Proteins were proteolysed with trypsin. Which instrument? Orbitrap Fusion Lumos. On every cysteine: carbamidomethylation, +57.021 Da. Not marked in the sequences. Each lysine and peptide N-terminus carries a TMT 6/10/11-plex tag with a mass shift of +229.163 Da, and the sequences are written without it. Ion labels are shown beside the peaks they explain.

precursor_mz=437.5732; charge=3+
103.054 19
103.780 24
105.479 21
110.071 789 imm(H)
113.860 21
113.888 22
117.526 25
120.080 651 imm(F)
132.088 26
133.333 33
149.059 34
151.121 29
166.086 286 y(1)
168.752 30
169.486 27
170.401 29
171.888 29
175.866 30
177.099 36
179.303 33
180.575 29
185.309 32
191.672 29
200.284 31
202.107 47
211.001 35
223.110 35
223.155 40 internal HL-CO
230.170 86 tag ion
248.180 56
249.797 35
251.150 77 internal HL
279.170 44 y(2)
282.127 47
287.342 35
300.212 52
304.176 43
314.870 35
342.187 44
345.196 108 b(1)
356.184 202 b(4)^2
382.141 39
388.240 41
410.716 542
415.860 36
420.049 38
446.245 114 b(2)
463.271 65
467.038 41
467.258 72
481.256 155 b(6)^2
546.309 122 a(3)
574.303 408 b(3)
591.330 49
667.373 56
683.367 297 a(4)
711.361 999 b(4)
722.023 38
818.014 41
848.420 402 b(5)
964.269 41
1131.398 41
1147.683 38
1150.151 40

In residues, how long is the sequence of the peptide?
Peptide length = 9 residues.

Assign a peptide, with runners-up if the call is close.
1. DTQHHLAIF [99%]

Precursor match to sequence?
Theory gives m/z 437.5733; the error is then -0.3 ppm.

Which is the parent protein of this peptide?
Laminin subunit alpha-5 (Lama5, Q61001), residues 1162 to 1170.

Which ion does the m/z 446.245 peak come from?
The peak at m/z 446.245 belongs to b(2), i.e. the first 2 residues (DT), charge 1+.

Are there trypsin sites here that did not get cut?
No site was missed.